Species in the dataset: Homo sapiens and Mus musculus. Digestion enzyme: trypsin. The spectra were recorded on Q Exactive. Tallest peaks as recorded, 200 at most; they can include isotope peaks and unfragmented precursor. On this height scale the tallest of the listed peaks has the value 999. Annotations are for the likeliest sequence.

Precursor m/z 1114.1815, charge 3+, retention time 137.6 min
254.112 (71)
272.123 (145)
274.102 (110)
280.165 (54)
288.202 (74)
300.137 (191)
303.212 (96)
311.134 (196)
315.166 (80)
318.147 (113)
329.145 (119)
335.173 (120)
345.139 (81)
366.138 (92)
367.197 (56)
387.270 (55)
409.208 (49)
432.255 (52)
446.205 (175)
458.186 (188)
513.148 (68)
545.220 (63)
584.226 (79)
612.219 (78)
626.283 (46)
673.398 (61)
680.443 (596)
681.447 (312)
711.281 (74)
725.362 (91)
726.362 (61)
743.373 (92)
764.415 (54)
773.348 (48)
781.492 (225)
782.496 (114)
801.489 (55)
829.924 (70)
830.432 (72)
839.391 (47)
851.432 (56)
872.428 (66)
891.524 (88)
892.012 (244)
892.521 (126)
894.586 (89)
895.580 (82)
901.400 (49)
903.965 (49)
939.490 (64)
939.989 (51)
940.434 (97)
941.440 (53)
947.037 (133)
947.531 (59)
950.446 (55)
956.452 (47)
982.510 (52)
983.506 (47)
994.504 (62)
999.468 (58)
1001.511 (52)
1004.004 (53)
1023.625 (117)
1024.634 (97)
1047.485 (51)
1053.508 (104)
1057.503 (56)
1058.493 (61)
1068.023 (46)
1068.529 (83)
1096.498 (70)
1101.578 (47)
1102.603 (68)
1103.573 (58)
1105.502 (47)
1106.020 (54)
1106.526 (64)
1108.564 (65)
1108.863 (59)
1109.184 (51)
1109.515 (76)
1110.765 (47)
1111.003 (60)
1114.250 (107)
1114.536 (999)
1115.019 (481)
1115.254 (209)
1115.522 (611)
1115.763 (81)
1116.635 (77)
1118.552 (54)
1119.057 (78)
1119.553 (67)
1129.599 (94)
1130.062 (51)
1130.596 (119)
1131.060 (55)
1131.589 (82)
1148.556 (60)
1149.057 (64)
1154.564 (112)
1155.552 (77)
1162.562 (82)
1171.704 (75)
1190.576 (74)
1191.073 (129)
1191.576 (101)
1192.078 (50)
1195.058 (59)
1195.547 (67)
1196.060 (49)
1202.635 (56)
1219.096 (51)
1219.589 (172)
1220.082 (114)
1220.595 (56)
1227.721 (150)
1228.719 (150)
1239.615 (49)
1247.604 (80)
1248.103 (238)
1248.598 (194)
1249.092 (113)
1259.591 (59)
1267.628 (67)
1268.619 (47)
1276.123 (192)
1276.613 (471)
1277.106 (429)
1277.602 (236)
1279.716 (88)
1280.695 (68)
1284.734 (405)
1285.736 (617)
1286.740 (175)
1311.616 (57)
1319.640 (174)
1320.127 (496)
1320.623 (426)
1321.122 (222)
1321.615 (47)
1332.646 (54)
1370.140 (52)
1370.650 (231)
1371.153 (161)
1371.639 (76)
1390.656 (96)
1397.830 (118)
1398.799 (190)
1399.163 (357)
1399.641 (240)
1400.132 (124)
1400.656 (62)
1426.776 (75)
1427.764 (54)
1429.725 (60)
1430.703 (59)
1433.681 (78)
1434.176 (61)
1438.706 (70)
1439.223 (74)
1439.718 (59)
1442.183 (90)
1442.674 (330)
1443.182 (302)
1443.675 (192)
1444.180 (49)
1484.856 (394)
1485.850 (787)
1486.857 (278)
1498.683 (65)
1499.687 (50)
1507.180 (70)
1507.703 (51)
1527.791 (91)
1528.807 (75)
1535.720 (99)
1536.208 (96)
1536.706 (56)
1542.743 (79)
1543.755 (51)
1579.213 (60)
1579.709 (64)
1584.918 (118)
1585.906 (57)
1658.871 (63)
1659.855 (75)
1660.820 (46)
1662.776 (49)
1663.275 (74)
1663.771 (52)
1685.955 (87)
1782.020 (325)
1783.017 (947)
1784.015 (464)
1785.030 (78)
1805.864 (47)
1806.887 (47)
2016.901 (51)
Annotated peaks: 303.212 is y(2), 432.255 is y(3), 673.398 is y(5), 801.489 is y(6), 1116.635 is y(9), 1279.716 is y(10), 1426.776 is y(11), 1527.791 is y(12), 764.415 is y(12)^2+, 1658.871 is y(13), 829.924 is y(13)^2+, 1068.023 is y(17)^2+, 1118.552 is y(18)^2+, 1190.576 is y(20)^2+, 1219.096 is y(21)^2+, 1247.604 is y(22)^2+, 1276.123 is y(23)^2+, 1319.640 is y(24)^2+, 1370.140 is y(25)^2+, 1442.183 is y(27)^2+, 272.123 is b(3), 329.145 is b(4), 458.186 is b(5), 545.220 is b(6), 994.504 is y(16)-18^2+, 1433.681 is y(27)-17^2+, 254.112 is b(3)-18, 311.134 is b(4)-18, 584.226 is b(7)-18, 830.432 is y(13)^2+ iso1, 1068.529 is y(17)^2+ iso1, 1119.057 is y(18)^2+ iso1, 1119.553 is y(18)^2+ iso2, 1191.073 is y(20)^2+ iso1, 1191.576 is y(20)^2+ iso2, 1192.078 is y(20)^2+ iso3, 1434.176 is y(27)-17^2+ iso1, 1528.807 is y(12) iso1
Likeliest peptide: [+42.0106]-AASGESGTSGGGGSTEEAFMTFYSEVKQIEKR
Confidence: 90%
Modified residues: acetylation on the N-terminus
Molecular formula: C141H218N38O54S
Theoretical neutral mass: 3339.5201 Da
Intensity explained: 13%
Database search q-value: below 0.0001
Species: Homo sapiens
Stretches of unproven order: A1-S3, G13-S14, E16-F19, S24-V26, Q28-I29, K31-R32